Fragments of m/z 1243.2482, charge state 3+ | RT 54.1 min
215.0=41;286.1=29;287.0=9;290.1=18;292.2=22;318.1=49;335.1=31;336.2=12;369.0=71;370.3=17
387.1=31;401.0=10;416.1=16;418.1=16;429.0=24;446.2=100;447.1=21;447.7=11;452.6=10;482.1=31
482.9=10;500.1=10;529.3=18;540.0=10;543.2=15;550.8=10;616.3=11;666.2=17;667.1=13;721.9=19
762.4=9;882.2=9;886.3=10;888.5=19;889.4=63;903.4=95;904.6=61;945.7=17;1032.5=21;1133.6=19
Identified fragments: [(416.1, "y3"), (529.3, "y4"), (903.4, "y7"), (1032.5, "y8"), (1133.6, "y9"), (666.2, "y11²⁺"), (889.4, "y15²⁺"), (945.7, "y16²⁺"), (215.0, "b2"), (286.1, "b3"), (387.1, "b4"), (500.1, "b5"), (369.0, "b4-H2O"), (482.1, "b5-H2O or b9²⁺"), (904.6, "y7 isotope")]
Shortlist:
* DVATIEGEFSYDHEMNLPGYQPTTEPNYLQIR (prob. 90%)
Modifications: none
Elemental formula: C165H243N41O56S
Precursor error: +2.1 ppm
Matched intensity: 53%
Cleavages seen: 12 of 31
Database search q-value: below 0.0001
Protein match: Acetolactate synthase large subunit (ilvB, P37251)
Residues: 177-208
Order not fixed by the main ion series: D1-V2, E6-N16, P18-Q21, P22-T23, P26-Y28, Q30-R32

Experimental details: The sample comes from Bacillus subtilis subsp. subtilis NCIB 3610 = ATCC 6051 = DSM 10. Conditions of this sample: strain: NCIB 3610; material: pellicle biofilm cells; time: 28 h. Cleaved with trypsin. Fragmentation = HCD. Low-resolution MS/MS; allow 0.5 m/z on fragment masses.